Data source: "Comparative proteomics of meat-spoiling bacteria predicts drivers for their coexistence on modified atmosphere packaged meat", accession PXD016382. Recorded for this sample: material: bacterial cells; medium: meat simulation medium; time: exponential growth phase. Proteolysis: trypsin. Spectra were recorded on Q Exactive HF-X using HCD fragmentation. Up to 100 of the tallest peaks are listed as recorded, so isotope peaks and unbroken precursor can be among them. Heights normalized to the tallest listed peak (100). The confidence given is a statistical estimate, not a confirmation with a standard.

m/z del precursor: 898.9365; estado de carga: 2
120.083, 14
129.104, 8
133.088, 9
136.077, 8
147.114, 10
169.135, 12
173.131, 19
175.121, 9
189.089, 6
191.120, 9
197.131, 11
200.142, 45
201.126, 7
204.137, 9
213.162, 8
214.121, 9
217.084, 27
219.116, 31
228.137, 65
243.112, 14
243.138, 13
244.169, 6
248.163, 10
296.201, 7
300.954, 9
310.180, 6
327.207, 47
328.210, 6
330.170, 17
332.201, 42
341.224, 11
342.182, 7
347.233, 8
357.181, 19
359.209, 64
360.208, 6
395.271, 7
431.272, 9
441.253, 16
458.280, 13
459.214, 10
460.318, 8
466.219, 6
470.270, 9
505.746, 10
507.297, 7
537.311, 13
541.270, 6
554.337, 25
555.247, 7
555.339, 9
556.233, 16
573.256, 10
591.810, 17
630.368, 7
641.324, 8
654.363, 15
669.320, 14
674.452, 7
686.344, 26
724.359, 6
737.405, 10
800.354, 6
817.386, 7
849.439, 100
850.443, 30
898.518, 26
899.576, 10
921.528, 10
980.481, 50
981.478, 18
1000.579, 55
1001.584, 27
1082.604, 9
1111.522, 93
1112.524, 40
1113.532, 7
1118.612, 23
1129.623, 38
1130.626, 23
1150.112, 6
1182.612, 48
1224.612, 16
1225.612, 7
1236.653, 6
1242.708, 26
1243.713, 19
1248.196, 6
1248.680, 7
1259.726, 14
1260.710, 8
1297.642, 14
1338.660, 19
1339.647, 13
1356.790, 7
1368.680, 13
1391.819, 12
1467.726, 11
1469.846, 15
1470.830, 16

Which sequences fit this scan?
{"SELENIMMPYMVPSR": "high"}

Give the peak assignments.
175.121  y1
359.209  y3
458.280  y4
849.439  y7
980.481  y8
1111.522  y9
1224.612  y10
1338.660  y11
217.084  b2
330.170  b3
459.214  b4
573.256  b5
686.344  b6
817.386  b7
342.182  y3-NH3
441.253  y4-NH3
555.247  b5-H2O
556.233  b5-NH3
669.320  b6-NH3
800.354  b7-NH3
189.089  a2
357.181  int(LEN)
470.270  int(LENI)
136.077  imm. Y
850.443  y7+i
981.478  y8+i
1112.524  y9+i
1113.532  y9+2i
1225.612  y10+i

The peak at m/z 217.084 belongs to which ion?
The ion b2 gives the peak at m/z 217.084; it corresponds to the first 2 residues (SE), charge 1+.

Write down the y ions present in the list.
y1, y3, y4, y7, y8, y9, y10 and y11.

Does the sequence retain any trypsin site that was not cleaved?
It has none.